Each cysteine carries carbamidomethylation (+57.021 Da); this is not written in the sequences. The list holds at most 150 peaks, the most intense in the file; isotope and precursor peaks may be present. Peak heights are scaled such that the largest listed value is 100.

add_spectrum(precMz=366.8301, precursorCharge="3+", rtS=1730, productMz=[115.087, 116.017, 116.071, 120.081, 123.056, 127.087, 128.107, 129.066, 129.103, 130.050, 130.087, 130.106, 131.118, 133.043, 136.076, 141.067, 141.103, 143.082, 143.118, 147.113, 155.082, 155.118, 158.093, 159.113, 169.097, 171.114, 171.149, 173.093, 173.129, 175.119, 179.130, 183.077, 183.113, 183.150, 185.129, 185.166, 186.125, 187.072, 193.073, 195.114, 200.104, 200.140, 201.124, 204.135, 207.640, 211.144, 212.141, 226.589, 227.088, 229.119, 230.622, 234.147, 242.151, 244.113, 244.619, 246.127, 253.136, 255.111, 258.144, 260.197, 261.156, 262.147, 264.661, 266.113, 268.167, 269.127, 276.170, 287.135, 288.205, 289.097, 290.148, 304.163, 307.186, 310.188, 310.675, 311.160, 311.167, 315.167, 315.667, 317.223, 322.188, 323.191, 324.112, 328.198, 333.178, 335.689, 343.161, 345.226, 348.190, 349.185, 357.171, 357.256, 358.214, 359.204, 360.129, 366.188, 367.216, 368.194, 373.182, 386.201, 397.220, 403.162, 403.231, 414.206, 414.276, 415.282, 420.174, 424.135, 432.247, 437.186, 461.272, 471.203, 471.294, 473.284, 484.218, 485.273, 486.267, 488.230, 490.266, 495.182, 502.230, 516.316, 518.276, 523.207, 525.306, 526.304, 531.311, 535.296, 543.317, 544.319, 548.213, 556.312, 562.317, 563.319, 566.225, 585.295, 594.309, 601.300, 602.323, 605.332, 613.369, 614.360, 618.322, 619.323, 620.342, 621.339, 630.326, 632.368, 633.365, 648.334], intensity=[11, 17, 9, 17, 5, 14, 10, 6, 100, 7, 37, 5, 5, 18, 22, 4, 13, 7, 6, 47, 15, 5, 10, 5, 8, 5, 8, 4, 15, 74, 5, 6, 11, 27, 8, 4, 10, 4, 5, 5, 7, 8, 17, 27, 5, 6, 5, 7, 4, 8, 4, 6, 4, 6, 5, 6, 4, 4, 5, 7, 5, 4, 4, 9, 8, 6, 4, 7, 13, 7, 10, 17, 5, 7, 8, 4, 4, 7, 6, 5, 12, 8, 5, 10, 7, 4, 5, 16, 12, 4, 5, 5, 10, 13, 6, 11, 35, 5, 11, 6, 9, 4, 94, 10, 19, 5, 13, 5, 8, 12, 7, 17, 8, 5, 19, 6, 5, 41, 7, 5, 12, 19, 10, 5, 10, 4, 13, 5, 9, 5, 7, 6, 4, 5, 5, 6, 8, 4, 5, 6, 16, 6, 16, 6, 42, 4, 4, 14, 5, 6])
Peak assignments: 175.119 y1, 290.148 y2, 437.186 y3, 566.225 y4, 420.174 b3, 158.093 y1-NH3, 373.182 y3-CH4SO, 548.213 y4-H2O, 133.043 immonium C(cam)
Assignment: KMCIEM[Oxidation]DR
Estimated confidence: 90%
Next best: nothing close
Mods: oxidation on M6
Calculated monoisotopic mass: 1097.4668 Da
Precursor mass error: +1.5 ppm
Observed mass: 1097.468 Da
Order not fixed by the main ion series: K1-C3
Further peaks fit a co-eluting peptide: KAQCPIVER (3+, m/z 367.53): 200.140 b2, 304.163 y2, 328.198 b3, 403.231 y3, 488.230 b4, 516.316 y4, 613.369 y5

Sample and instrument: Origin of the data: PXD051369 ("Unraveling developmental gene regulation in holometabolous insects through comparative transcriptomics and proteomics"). Sample source (organism): Bombyx mori. The sample: material: whole animal; time: pupa, day 3 post-pupation; stage: pupa. Digestion protease: trypsin. Recorded with HCD fragmentation (instrument: Orbitrap Exploris 480).